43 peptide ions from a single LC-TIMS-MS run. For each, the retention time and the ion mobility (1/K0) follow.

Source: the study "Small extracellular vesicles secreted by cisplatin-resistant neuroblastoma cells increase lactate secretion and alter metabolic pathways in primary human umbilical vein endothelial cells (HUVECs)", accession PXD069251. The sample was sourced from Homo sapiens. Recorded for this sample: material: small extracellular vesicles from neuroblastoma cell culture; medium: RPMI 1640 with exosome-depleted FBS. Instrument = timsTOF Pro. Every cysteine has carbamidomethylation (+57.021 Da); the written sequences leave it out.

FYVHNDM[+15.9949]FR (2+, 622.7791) RT 18.2 min; 1/K0 = 0.951
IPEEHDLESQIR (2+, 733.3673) RT 21.7 min; 1/K0 = 1.007
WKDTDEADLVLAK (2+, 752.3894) RT 27.6 min; 1/K0 = 1.032
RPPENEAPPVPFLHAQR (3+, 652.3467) RT 26.0 min; 1/K0 = 0.832
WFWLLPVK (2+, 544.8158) RT 56.3 min; 1/K0 = 0.876
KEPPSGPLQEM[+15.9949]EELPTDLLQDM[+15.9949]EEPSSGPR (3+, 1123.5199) RT 38.5 min; 1/K0 = 1.032
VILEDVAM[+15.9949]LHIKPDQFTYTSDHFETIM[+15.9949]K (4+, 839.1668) RT 41.6 min; 1/K0 = 1.026
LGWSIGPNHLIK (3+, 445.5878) RT 33.4 min; 1/K0 = 0.733
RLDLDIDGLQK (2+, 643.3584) RT 30.3 min; 1/K0 = 0.956
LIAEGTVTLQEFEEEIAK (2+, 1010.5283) RT 51.0 min; 1/K0 = 1.182
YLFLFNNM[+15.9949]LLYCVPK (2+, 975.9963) RT 55.8 min; 1/K0 = 1.189
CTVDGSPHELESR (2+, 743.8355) RT 12.5 min; 1/K0 = 1.005
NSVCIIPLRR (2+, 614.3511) RT 24.2 min; 1/K0 = 0.920
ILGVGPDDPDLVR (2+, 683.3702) RT 36.4 min; 1/K0 = 0.981
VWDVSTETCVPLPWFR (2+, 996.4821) RT 54.7 min; 1/K0 = 1.171
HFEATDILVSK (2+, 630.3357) RT 27.2 min; 1/K0 = 0.936
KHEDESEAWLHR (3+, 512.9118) RT 11.6 min; 1/K0 = 0.793
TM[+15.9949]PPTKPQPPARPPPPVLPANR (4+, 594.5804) RT 20.1 min; 1/K0 = 0.953
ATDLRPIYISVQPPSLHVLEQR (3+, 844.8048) RT 42.0 min; 1/K0 = 0.992
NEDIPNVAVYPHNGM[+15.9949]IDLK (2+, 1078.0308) RT 33.5 min; 1/K0 = 1.198
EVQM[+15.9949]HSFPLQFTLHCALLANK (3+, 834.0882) RT 40.8 min; 1/K0 = 1.035
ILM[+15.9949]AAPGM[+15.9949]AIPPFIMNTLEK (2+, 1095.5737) RT 51.9 min; 1/K0 = 1.262
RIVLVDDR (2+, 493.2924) RT 15.9 min; 1/K0 = 0.848
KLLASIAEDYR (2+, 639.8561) RT 24.7 min; 1/K0 = 0.968
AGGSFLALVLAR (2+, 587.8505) RT 49.6 min; 1/K0 = 0.887
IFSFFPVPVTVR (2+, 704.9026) RT 54.0 min; 1/K0 = 0.978
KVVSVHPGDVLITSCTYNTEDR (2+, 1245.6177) RT 26.3 min; 1/K0 = 1.265
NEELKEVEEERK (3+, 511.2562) RT 11.3 min; 1/K0 = 0.788
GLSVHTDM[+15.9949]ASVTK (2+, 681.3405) RT 13.5 min; 1/K0 = 0.983
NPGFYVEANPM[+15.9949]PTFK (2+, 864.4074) RT 32.8 min; 1/K0 = 1.088
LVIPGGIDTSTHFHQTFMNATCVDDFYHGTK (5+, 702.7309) RT 41.0 min; 1/K0 = 0.967
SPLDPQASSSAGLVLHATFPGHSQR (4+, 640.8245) RT 33.1 min; 1/K0 = 0.952
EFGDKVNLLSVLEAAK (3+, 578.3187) RT 48.1 min; 1/K0 = 0.874
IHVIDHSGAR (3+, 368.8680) RT 9.2 min; 1/K0 = 0.730
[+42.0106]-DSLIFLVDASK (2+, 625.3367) RT 52.0 min; 1/K0 = 0.940
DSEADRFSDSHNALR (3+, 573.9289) RT 14.7 min; 1/K0 = 0.834
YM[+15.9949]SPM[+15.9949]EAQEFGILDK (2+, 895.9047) RT 33.4 min; 1/K0 = 1.099
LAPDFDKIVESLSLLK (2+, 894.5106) RT 56.8 min; 1/K0 = 1.194
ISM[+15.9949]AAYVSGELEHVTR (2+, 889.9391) RT 28.4 min; 1/K0 = 1.179
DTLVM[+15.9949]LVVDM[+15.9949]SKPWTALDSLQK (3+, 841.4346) RT 55.1 min; 1/K0 = 0.967
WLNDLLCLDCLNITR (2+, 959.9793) RT 56.3 min; 1/K0 = 1.167
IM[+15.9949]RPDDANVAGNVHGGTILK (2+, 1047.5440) RT 20.7 min; 1/K0 = 1.195
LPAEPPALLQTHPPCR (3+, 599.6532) RT 29.2 min; 1/K0 = 0.944